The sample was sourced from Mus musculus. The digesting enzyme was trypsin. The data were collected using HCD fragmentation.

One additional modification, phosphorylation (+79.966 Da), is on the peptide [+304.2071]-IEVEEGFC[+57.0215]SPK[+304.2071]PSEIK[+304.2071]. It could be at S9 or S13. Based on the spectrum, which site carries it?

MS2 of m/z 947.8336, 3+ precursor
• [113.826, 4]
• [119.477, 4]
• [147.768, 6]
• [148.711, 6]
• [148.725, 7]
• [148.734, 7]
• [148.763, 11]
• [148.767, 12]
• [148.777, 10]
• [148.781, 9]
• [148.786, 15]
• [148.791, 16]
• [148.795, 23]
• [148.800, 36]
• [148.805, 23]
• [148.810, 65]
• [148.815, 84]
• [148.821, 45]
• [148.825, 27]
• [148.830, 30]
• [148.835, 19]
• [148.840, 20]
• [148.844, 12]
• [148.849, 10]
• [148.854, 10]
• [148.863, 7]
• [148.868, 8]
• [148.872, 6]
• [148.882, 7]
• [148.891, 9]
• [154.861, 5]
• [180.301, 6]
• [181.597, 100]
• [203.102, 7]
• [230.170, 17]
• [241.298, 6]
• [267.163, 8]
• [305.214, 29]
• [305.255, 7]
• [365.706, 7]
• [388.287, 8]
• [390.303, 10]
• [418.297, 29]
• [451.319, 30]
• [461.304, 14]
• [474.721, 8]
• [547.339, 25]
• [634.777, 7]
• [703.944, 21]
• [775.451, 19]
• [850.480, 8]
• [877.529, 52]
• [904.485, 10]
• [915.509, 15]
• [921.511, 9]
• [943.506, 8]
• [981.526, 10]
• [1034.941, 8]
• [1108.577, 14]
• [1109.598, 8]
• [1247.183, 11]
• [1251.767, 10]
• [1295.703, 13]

y7^2 at 703.944 and y5 at 877.529 will fit S9 but will not fit S13. The modification is placed on S9, which gives [+304.2071]-IEVEEGFC[+57.0215]S[+79.9663]PK[+304.2071]PSEIK[+304.2071].

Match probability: 99%
Matched peaks: y1 451.319, y5 877.529, y7^2 703.944, b1 418.297, b2 547.339, b4 775.451, b5 904.485, b7 1108.577, b6-18 943.506, a1 390.303, tag ion 305.214